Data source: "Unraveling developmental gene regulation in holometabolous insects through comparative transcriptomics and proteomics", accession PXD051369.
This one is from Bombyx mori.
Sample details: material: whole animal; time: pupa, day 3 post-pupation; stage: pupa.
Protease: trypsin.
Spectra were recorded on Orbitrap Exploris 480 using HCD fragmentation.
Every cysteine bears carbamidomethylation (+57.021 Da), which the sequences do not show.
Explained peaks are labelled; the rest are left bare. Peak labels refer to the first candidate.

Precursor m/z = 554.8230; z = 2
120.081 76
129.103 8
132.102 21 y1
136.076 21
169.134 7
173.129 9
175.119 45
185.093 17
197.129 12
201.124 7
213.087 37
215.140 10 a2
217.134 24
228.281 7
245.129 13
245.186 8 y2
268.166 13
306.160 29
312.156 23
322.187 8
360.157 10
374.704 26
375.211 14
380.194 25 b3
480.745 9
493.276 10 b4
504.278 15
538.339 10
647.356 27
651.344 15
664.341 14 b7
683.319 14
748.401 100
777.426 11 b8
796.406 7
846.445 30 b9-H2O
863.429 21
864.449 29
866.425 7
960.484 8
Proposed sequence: LEHIGGGLSLI
Reliability: 99%
Formula: C50H85N13O15
Share of listed intensity explained: 16%
Backbone bonds with an ion: 6 of 10
Protein's organism: Bombyx mori
Residues the ladder does not order: L1-H3
Likely interfering peptide: FPDPFTIDR [z=2] - y1 175.119; b2 245.129; b3 360.157; y4 504.278; y5 651.344; y6 748.401; y7 863.429; y8 960.484